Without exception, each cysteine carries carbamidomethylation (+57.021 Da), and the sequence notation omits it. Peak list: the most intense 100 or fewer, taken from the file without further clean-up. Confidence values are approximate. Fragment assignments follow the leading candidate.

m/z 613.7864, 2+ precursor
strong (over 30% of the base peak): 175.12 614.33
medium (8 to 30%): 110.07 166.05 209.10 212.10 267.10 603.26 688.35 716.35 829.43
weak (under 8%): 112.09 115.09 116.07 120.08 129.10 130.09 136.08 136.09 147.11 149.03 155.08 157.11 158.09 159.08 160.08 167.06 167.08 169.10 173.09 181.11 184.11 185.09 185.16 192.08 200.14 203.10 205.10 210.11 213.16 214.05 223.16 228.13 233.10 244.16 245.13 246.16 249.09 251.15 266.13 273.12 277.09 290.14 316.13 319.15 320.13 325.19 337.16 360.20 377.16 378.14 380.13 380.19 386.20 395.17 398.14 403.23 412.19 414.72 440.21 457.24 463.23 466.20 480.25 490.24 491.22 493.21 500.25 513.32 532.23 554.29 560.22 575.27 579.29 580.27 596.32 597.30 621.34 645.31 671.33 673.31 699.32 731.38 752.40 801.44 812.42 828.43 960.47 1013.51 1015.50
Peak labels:
m/z 166.05: y1 +M[+15.9949]
m/z 267.10: y2 +T
m/z 398.14: y3 +M
m/z 209.10: b2 +AH
m/z 337.16: b3 +Q
m/z 466.20: b4 +E
m/z 603.26: b5 +H
m/z 716.35: b6 +I
m/z 829.43: b7 +I
m/z 960.47: b8 +M
m/z 203.10: y2-CH4SO
m/z 249.09: y2-H2O
m/z 380.13: y3-H2O
m/z 319.15: b3-H2O
m/z 320.13: b3-NH3
m/z 699.32: b6-NH3
m/z 181.11: a2
m/z 575.27: a5
m/z 688.35: a6
m/z 801.44: a7
m/z 205.10: internal MT-CO
m/z 223.16: internal HI-CO
m/z 233.10: internal MT
m/z 245.13: internal IM
m/z 251.15: internal HI
m/z 266.13: internal HQ
m/z 377.16: internal HQE-H2O
m/z 380.19: internal EHI
m/z 395.17: internal HQE
m/z 532.23: internal HQEH
m/z 110.07: immonium H
m/z 167.06: y1+i
m/z 210.11: b2+i
Possible sequences:
1. AHQEHIIMTM[+15.9949] 0.99
Molecular formula: C51H83N15O16S2 | Calculated monoisotopic mass: 1225.5584 Da | Explained intensity: 46% | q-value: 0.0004 | Measured neutral mass: 1225.558 Da | Peptide ends: one end was not made by the enzyme | Order not fixed by the main ion series: A1-H2

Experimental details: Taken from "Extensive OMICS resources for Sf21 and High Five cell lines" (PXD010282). The study's record names Spodoptera frugiperda and Trichoplusia ni. The proteins underwent trypsin digestion. Peaks come from MaxQuant's processed lists, in which most multiply charged fragments are given as 1+.